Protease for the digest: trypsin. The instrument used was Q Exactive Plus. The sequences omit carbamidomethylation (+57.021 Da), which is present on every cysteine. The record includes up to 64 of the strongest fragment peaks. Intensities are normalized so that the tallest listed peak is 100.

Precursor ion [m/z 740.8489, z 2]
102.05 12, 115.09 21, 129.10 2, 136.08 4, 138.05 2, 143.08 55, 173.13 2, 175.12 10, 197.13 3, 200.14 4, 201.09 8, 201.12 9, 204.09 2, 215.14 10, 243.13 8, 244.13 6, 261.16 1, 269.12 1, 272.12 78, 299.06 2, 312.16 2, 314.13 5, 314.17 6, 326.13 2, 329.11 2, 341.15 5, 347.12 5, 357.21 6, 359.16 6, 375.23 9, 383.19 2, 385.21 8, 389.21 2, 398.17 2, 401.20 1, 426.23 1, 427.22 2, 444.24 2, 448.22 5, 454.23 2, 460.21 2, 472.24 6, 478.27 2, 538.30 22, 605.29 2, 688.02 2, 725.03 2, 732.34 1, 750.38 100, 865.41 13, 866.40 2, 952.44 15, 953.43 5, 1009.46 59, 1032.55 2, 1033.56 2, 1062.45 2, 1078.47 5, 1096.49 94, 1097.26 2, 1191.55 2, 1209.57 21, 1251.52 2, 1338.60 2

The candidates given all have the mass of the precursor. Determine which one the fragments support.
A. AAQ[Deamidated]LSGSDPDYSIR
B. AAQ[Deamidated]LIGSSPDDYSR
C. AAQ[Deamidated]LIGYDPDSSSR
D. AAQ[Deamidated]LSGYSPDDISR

A - AAQ[Deamidated]LSGSDPDYSIR. Ion types: b and y; matched: 14 for A, 8 for B, 8 for C and 12 for D.

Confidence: 99%
Fragment assignments: 175.12 -> y1, 375.23 -> y3, 538.30 -> y4, 750.38 -> y6, 865.41 -> y7, 952.44 -> y8, 1009.46 -> y9, 1096.49 -> y10, 1209.57 -> y11, 605.29 -> y11++, 143.08 -> b2, 272.12 -> b3, 385.21 -> b4, 472.24 -> b5, 1078.47 -> y10-H2O, 1191.55 -> y11-H2O, 454.23 -> b5-H2O, 115.09 -> a2, 244.13 -> a3, 357.21 -> a4, 444.24 -> a5, 732.34 -> precursor-NH3++, 173.13 -> int. LS-CO, 201.09 -> int. AQ[Deamidated], 201.12 -> int. LS, 215.14 -> int. Q[Deamidated]L-CO, 243.13 -> int. Q[Deamidated]L, 314.17 -> int. AQ[Deamidated]L, 347.12 -> int. SGSD, 401.20 -> int. AQ[Deamidated]LS, 136.08 -> Imm-Y